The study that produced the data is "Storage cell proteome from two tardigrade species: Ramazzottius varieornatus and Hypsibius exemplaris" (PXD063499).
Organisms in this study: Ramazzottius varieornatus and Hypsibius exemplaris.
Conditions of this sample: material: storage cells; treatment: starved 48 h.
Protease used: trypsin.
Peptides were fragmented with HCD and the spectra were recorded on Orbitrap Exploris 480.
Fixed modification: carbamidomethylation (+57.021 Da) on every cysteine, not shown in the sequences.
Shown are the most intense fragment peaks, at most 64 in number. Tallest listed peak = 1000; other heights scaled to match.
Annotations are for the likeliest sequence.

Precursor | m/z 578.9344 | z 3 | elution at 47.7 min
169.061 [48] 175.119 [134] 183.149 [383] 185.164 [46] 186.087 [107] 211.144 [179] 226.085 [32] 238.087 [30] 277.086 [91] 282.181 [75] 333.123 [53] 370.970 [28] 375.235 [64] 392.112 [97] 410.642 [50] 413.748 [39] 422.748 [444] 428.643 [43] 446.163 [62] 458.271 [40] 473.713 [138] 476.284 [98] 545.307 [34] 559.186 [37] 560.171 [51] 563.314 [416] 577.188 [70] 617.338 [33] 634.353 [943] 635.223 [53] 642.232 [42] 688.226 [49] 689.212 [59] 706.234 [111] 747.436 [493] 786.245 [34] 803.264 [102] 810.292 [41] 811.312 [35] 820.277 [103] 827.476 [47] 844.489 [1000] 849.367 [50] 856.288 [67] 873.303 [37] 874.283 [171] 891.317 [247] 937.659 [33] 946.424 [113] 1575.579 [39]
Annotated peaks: 844.489 = y8; 634.353 = y6; 747.436 = y7; 422.748 = y8++; 563.314 = y5; 183.149 = internal-PL-CO; 891.317 = b8; 211.144 = internal-PL; 874.283 = b8-NH3; 175.119 = y1; 706.234 = b6; 186.087 = b2; 820.277 = b7; 476.284 = y4; 392.112 = internal-M[Oxidation]ED; 277.086 = internal-M[Oxidation]E; 282.181 = internal-APL; 577.188 = b5; 375.235 = y3; 689.212 = b6-NH3; 333.123 = b3; 560.171 = b5-NH3; 688.226 = b6-H2O; 169.061 = b2-NH3; 642.232 = b6-CH4SO; 458.271 = y9++; 873.303 = b8-H2O; 559.186 = b5-H2O; 545.307 = y5-H2O
Assignment: GQM[Oxidation]EDENAPLASTTVR
Estimated confidence: high, 90%
Could also be: none close
Intensity explained: 84%
Cleavages seen: 12 of 15
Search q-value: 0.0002
From protein: Cytochrome b561 domain-containing protein (RvY_00409-1, A0A1D1UML5)
Residues: 263-278
Taxon: Ramazzottius varieornatus
Precursor neutral mass: 1733.781 Da
Stretches of unproven order: G1-Q2, E4-D5, T14-V15